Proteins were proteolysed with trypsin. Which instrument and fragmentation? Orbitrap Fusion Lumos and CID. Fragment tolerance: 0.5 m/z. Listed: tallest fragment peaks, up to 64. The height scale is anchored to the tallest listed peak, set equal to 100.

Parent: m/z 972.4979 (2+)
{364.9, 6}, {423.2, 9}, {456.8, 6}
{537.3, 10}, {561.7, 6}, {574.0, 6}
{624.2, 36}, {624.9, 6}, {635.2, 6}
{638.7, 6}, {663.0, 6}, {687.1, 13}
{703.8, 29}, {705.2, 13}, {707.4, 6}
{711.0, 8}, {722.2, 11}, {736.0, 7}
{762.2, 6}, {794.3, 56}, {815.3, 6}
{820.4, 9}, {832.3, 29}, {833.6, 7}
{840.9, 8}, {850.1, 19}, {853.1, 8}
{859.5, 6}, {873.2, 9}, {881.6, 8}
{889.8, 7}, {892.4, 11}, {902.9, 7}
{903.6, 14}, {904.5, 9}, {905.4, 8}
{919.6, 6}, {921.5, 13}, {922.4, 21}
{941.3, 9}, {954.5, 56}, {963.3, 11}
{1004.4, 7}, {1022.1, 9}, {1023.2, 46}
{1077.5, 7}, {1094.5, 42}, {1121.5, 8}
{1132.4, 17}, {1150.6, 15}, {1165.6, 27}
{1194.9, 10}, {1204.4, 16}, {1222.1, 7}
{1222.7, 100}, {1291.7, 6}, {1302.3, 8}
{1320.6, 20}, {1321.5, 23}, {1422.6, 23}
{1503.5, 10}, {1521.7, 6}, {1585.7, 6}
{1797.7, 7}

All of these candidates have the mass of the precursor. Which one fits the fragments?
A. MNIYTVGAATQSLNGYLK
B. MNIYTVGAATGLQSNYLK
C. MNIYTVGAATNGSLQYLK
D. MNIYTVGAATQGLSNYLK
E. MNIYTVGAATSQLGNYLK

Choice D, MNIYTVGAATQGLSNYLK. Matching the b and y ions to the spectrum gives 18 for A, 18 for B, 15 for C, 20 for D and 17 for E.

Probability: 0.99
Fragment matches: 423.2: y3 | 537.3: y4 | 624.2: y5 | 794.3: y7 | 922.4: y8 | 1023.2: y9 | 1094.5: y10 | 1165.6: y11 | 1222.7: y12 | 1321.5: y13 | 1422.6: y14 | 1585.7: y15 | 722.2: b6 | 921.5: b9 | 1150.6: b11 | 1320.6: b13 | 1521.7: b15 | 1797.7: b17 | 1077.5: y10-NH3 | 1204.4: y12-H2O | 840.9: y16-H2O++ | 705.2: b6-NH3 | 762.2: b7-NH3 | 832.3: b8-H2O | 1004.4: b10-H2O | 1132.4: b11-H2O | 1503.5: b15-H2O | 850.1: y16++ or b8 | 963.3: parent-H2O++